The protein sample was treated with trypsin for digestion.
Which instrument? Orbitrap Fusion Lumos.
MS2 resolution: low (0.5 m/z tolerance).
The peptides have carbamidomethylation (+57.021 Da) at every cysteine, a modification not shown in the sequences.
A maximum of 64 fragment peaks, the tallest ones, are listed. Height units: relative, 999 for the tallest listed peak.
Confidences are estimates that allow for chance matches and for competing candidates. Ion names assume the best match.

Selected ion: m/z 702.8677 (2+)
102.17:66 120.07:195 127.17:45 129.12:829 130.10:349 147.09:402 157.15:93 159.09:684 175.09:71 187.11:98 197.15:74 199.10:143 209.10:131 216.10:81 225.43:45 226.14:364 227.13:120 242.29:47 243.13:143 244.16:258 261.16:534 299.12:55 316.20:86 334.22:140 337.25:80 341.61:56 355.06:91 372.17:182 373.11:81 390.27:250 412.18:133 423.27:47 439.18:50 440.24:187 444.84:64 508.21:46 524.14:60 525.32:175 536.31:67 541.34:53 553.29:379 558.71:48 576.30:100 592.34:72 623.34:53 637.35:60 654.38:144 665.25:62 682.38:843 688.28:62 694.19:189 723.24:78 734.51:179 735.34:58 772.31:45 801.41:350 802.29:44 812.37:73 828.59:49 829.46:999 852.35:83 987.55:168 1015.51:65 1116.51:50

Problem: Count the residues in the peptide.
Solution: Peptide length = 11 residues.

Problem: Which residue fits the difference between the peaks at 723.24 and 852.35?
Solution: Difference 129.11, in line with glutamate (E) (residue mass 129.04).

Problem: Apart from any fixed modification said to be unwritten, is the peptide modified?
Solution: None to report.

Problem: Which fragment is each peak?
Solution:
147.09	y1 +K
261.16	y2 +N
390.27	y3 +E
576.30	y4 +W
723.24	y5 +F
852.35	y6 +E
244.16	b2 +RS
440.24	b4 +PV
553.29	b5 +I
682.38	b6 +E
829.46	b7 +F
1015.51	b8 +W
243.13	y2-H2O
372.17	y3-H2O
226.14	b2-H2O
423.27	b4-NH3
536.31	b5-NH3
812.37	b7-NH3
129.12	a1
216.10	a2
412.18	a4
525.32	a5
654.38	a6
987.55	a8
1116.51	a9
694.19	precursor-H2O++
120.07	imm F
159.09	imm W

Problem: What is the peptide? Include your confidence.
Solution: RSPVIEFWENK (99%)

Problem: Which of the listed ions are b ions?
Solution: b2, b4, b5, b6, b7 and b8.

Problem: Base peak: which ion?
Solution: m/z 829.46 is due to b7, that is, the first 7 residues (RSPVIEF), charge 1+.

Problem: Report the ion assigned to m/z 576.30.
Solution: That's y4 at m/z 576.30, in other words the last 4 residues (WENK), charge 1+.

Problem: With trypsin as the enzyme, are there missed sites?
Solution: 1 missed, following R1.